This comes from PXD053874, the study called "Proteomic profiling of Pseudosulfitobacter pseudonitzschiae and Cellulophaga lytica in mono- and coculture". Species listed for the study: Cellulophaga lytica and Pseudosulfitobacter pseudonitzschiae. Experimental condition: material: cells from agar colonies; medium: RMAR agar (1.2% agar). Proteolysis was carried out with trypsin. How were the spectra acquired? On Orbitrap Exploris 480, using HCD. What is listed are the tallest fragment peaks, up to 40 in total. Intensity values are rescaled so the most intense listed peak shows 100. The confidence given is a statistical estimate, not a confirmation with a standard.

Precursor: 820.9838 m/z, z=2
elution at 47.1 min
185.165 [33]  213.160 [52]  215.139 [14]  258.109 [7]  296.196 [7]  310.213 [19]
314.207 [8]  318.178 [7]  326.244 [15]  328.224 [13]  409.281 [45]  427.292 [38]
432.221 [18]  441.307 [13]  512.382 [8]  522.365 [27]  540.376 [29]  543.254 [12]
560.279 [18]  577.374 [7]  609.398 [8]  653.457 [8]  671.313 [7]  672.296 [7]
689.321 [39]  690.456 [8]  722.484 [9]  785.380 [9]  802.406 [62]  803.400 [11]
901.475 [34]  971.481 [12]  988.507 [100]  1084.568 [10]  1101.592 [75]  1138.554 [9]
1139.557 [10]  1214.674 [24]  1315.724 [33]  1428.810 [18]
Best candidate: IVITLLSVLEQNNGK
Reliability: 99%
Next best: none
Modified residues: none
Molecular formula: C73H129N19O23
Calculated monoisotopic mass: 1639.9509 Da
Backbone bonds with an ion: 11 of 14
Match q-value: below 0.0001
Source protein: acetyl-CoA C-acetyltransferase (Celly_2417, F0RHG8)
Residues: 356-370
Measured neutral mass: 1639.953 Da
Interpreted peaks:
  988.507 y9
  1101.592 y10
  802.406 y7
  213.160 b2
  409.281 b4-18
  689.321 y6
  427.292 b4
  901.475 y8
  1315.724 y12
  185.165 a2
  540.376 b5
  522.365 b5-18
  1214.674 y11
  310.213 int ITL-18
  560.279 y5
  1428.810 y13
  432.221 y4
  326.244 b3
  215.139 int IT
  328.224 int ITL
  441.307 int ITLL
  971.481 y9-17
  543.254 y5-17
  1084.568 y10-17
  785.380 y7-17
  722.484 b7-18
  653.457 b6
  512.382 a5
  314.207 int VIT
  296.196 int VIT-18
  318.178 y3
  671.313 y6-18
  258.109 int EQ
  672.296 y6-17